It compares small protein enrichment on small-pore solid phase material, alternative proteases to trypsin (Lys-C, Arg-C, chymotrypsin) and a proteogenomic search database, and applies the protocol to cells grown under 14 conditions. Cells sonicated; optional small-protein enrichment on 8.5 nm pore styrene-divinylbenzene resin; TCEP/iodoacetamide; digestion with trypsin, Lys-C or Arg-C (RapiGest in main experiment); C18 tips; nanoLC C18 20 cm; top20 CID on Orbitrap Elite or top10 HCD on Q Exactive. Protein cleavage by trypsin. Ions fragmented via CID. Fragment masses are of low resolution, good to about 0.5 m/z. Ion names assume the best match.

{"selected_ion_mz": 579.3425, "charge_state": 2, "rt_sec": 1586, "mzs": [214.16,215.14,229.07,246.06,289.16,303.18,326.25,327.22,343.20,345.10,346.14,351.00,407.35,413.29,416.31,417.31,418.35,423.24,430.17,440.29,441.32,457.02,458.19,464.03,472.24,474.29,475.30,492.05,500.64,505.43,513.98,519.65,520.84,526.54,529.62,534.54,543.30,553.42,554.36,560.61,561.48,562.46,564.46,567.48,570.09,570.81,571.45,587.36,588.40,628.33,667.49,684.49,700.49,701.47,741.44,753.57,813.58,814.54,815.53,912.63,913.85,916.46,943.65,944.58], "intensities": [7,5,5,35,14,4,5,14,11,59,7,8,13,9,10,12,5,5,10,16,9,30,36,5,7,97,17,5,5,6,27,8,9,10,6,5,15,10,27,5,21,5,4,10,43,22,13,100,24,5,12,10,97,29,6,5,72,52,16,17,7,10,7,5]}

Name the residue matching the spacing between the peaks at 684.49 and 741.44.
Here the gap is 56.95, a match for glycine (G) with its residue mass of 57.02.

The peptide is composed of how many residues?
11 residues.

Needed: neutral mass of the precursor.
M = (m/z − 1.00728) × 2 = 1156.670 Da.

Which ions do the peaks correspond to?
| m/z | ion |
|---|---|
| 289.16 | y(3) |
| 417.31 | y(4) |
| 474.29 | y(5) |
| 587.36 | y(6) |
| 700.49 | y(7) |
| 351.00 | y(7)^2 |
| 813.58 | y(8) |
| 407.35 | y(8)^2 |
| 912.63 | y(9) |
| 457.02 | y(9)^2 |
| 513.98 | y(10)^2 |
| 246.06 | b(2) |
| 345.10 | b(3) |
| 458.19 | b(4) |
| 684.49 | b(6) |
| 741.44 | b(7) |
| 214.16 | y(2)-H2O |
| 229.07 | b(2)-NH3 |
| 327.22 | b(3)-H2O |
| 440.29 | b(4)-H2O |
| 553.42 | b(5)-H2O |
| 554.36 | b(5)-NH3 |
| 667.49 | b(6)-NH3 |
| 430.17 | a(4) |
| 543.30 | a(5) |
| 570.09 | prec-H2O^2 |
| 418.35 | y(4)+i |
| 475.30 | y(5)+i |
| 588.40 | y(6)+i |
| 701.47 | y(7)+i |

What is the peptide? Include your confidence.
MNVLIIGKGGR
ID confidence: high

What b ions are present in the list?
b2, b3, b4, b6 and b7.

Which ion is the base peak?
m/z 587.36 is assigned as y(6), that is, the last 6 residues (IGKGGR), charge 1+.

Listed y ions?
y3, y4, y5, y6, y7, y8, y9 and y10.